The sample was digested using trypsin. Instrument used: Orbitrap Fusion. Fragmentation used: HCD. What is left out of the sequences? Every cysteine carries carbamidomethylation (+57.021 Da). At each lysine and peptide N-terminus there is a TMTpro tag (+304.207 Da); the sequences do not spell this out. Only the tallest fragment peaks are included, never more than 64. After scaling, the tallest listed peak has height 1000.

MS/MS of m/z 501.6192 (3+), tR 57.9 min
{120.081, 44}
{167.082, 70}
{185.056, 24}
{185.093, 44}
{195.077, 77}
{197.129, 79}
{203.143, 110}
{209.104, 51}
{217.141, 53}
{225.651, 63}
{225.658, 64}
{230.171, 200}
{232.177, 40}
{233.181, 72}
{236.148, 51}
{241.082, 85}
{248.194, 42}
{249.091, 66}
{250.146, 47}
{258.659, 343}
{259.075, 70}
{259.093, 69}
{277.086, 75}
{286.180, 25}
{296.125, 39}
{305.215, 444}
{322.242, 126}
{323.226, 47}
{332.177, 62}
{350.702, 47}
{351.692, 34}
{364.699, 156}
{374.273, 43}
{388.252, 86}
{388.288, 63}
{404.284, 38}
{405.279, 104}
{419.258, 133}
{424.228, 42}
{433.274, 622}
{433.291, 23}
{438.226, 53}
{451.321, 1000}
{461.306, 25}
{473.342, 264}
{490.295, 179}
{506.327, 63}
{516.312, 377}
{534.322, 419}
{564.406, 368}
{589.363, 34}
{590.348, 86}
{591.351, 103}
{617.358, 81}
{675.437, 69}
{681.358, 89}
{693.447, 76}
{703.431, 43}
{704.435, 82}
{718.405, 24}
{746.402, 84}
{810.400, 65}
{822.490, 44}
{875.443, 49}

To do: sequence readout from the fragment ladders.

The precursor at m/z 501.6192, charge 3+, has a neutral mass of 1501.836 Da.

y ions in order from the C-terminus, measured from water plus a proton (19.018):
y1 451.321: +432.303 = K(+304.21)
y2 564.406: +113.085 = L/I
y3 693.447: +129.041 = E
y4 822.490: +129.043 = E
Remaining mass between the last y ion and MH+: 680.35 = residues left unassigned

Beginning at a proton (1.007), read the b ions from the N-terminus:
b1 433.274: +432.267 = Q with the terminal +304.21
b2 534.322: +101.048 = T
b3 681.358: +147.036 = M(+15.99)
b4 810.400: +129.042 = E
MH+ less water exceeds the last b ion by 674.43, corresponding to residues left unassigned

Spectrum assigned to QTM(ox)EELK (calc. 1501.831 Da). Telling L from I takes more than these masses.

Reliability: high
Labelled peaks: 451.321: y1+; 564.406: y2+; 693.447: y3+; 822.490: y4+; 433.274: b1+; 534.322: b2+; 681.358: b3+; 810.400: b4+; 675.437: y3-H2O+; 516.312: b2-H2O+; 617.358: b3-CH4SO+; 746.402: b4-CH4SO+; 875.443: b5-CH4SO+; 405.279: a1+; 506.327: a2+; 241.082: int. EE-H2O; 249.091: int. TM(ox); 259.075: int. M(ox)E-H2O; 259.093: int. EE; 277.086: int. M(ox)E; 305.215: intact tag